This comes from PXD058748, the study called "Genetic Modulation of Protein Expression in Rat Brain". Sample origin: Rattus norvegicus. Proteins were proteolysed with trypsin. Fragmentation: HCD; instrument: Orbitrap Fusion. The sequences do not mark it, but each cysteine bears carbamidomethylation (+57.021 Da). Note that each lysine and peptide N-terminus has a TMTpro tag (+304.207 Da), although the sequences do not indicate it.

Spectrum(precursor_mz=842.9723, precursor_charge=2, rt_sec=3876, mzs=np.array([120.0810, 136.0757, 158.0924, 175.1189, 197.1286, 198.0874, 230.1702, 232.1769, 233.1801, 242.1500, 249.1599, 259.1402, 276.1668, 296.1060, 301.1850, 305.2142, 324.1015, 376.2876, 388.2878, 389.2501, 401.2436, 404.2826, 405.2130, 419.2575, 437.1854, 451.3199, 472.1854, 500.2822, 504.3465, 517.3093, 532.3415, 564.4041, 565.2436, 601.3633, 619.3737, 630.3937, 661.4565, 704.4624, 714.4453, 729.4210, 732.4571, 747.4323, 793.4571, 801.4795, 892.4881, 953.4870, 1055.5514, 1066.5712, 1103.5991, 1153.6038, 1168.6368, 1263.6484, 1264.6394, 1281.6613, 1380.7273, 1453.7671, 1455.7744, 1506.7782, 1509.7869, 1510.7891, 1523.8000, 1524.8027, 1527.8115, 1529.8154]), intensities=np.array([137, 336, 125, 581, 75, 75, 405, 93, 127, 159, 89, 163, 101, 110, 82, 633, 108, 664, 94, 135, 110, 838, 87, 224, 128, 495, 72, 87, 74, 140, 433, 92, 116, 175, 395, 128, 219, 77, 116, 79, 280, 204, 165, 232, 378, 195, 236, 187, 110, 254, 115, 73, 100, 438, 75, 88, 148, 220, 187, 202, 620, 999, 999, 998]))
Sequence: VQSLCYLQLTR
Assignment confidence: high
Also possible: none in contention
PTMs: only the fixed ones; Bond coverage: 10 of 10; Taxon: Rattus norvegicus; Precursor neutral mass: 1683.930 Da; Stretches of unproven order: none
Assignments: 404.2826 (b1), 376.2876 (a1), 305.2142 (whole tag), 175.1189 (y1), 1281.6613 (y10), 532.3415 (b2), 619.3737 (b3), 892.4881 (b5), 136.0757 (Y immonium), 732.4571 (b4), 1153.6038 (y9), 1055.5514 (b6), 953.4870 (y7), 1066.5712 (y8), 601.3633 (b3-H2O), 793.4571 (y6), 259.1402 (y2-NH3), 242.1500 (internal-LQ), 517.3093 (y4), 389.2501 (y3), 437.1854 (internal-LCY), 630.3937 (y5), 158.0924 (y1-NH3), 565.2436 (internal-CYLQ), 714.4453 (b4-H2O), 1168.6368 (b7), 296.1060 (internal-CY-CO), 324.1015 (internal-CY), 276.1668 (y2), 1264.6394 (y10-NH3), 405.2130 (internal-YLQ), 500.2822 (y4-NH3), 704.4624 (a4), 504.3465 (a2), 1263.6484 (y10-H2O)